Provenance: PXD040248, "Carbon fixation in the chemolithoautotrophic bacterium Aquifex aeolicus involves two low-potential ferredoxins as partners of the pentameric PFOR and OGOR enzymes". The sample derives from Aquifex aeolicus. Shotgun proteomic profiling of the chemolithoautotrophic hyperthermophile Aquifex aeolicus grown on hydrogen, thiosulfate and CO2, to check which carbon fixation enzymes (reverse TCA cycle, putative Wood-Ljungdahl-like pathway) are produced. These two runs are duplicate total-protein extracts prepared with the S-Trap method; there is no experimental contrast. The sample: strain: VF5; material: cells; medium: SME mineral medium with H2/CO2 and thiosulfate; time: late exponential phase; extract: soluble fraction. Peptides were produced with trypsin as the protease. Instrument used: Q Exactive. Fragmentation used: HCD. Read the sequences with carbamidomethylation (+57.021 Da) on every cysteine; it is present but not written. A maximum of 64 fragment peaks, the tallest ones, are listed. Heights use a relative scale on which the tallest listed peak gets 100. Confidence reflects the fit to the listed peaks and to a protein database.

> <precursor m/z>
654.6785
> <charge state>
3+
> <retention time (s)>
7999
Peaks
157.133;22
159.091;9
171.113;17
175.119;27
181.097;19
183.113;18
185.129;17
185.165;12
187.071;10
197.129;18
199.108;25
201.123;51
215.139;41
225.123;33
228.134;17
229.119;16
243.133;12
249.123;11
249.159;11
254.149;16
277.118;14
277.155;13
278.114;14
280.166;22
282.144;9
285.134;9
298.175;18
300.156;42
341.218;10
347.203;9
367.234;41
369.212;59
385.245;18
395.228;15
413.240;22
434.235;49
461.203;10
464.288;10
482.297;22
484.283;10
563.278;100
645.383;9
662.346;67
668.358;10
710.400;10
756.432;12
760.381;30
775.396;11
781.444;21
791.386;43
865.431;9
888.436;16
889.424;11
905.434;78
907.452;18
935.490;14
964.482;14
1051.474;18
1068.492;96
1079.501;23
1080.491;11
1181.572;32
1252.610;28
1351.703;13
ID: ELGIPTVAIYNEVESTAR
Confidence: near certain
Modified residues: none
Molecular formula: C86H140N22O30
Calculated monoisotopic mass: 1961.0106 Da
Precursor mass error: +1.6 ppm
Backbone bonds with an ion: 13 of 17
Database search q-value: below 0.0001
Protein match: Pyruvate carboxylase n-terminal domain (pycB, O67483)
Organism: Aquifex aeolicus
Precursor neutral mass: 1961.014 Da
Order not fixed by the main ion series: E1-L2, P5-V7, T16-A17
Explained peaks: 563.278 [y5], 1068.492 [y9], 905.434 [y8], 662.346 [y6], 369.212 [int GIPT], 201.123 [int TV], 434.235 [y4], 791.386 [y7], 300.156 [b3], 215.139 [a2], 225.123 [b2-H2O], 1181.572 [y10], 1252.610 [y11], 175.119 [y1], 199.108 [int PT], 482.297 [int PTVAI], 157.133 [int AI-CO], 280.166 [int PTV-H2O], 413.240 [b4], 781.444 [b8], 181.097 [int PT-H2O], 385.245 [a4], 183.113 [int TV-H2O], 1051.474 [y9-NH3], 298.175 [int PTV], 171.113 [int LG], 185.129 [int AI], 229.119 [int EV], 395.228 [b4-H2O], 278.114 [int YN], 277.155 [int IY], 243.133 [b2], 249.159 [int IY-CO], 775.396 [y14^2], 710.400 [b7], 347.203 [y3], 282.144 [y5^2]